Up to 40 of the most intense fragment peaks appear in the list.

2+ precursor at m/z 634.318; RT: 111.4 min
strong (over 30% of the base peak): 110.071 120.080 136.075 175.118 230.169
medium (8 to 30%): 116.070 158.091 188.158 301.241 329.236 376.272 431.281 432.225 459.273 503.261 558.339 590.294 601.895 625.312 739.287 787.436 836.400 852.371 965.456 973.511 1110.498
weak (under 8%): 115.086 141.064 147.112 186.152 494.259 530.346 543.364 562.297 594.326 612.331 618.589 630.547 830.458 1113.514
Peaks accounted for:
- whole tag, 230.169
- y1, 175.118
- b6, 852.371
- b2, 432.225
- b5, 739.287
- b7, 965.456
- b3, 503.261
- y1-17, 158.091
- y7, 836.400
- parent-18^2+, 625.312
- b4, 590.294
- a4, 562.297
Sequence: (+229.16)-SDASC(+45.99)IIQR
How sure: very strong
Modified residues: a TMT 6/10/11-plex tag on the N-terminus and methylthio (MMTS) blocking on C5
Monoisotopic mass: 1266.6263 Da
Share of listed intensity explained: 44%
Bonds covered: 7 of 8
Precursor neutral mass: 1266.621 Da
Order taken from the database: S1-D2

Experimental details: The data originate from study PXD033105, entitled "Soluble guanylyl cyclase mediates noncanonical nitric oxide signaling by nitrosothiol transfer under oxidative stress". Species listed for the study: Mus musculus and Rattus norvegicus. Proteolysis: trypsin. The instrument used was Q Exactive HF.